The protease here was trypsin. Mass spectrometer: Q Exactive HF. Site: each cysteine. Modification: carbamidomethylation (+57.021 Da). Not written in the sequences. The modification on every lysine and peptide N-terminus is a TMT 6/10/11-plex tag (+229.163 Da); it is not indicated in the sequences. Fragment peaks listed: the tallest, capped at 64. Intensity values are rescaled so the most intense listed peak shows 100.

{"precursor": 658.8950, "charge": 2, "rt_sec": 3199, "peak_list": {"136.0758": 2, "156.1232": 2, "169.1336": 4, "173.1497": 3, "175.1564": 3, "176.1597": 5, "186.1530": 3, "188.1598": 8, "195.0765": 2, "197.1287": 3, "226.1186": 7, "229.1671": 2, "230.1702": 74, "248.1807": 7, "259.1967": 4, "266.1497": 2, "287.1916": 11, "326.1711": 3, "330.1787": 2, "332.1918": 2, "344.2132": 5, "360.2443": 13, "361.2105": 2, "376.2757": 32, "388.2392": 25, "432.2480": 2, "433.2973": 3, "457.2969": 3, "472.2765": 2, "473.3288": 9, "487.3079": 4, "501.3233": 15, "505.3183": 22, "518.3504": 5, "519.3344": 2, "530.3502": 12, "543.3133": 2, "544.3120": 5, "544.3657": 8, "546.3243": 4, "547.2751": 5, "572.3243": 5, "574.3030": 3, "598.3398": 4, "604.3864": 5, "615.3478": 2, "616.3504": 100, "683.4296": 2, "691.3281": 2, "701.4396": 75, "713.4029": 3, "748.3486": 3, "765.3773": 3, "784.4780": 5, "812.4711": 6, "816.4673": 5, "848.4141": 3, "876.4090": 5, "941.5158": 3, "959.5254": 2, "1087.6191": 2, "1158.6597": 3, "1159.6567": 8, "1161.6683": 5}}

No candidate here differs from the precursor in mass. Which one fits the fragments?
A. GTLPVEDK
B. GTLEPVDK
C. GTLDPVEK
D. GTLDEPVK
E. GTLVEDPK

Option C. Matching b and y ions: 6 for A, 7 for B, 12 for C, 8 for D and 7 for E.

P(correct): 0.99
Ions assigned:
  169.1336 internal-PV-CO
  197.1287 internal-PV
  230.1702 whole tag
  259.1967 a1
  287.1916 b1
  326.1711 internal-LDP
  360.2443 a2
  376.2757 y1
  388.2392 b2
  473.3288 a3
  487.3079 y2-H2O
  501.3233 b3
  505.3183 y2
  598.3398 b4-H2O
  604.3864 y3
  616.3504 b4
  683.4296 y4-H2O
  701.4396 y4
  713.4029 b5
  784.4780 a6
  812.4711 b6
  816.4673 y5
  941.5158 b7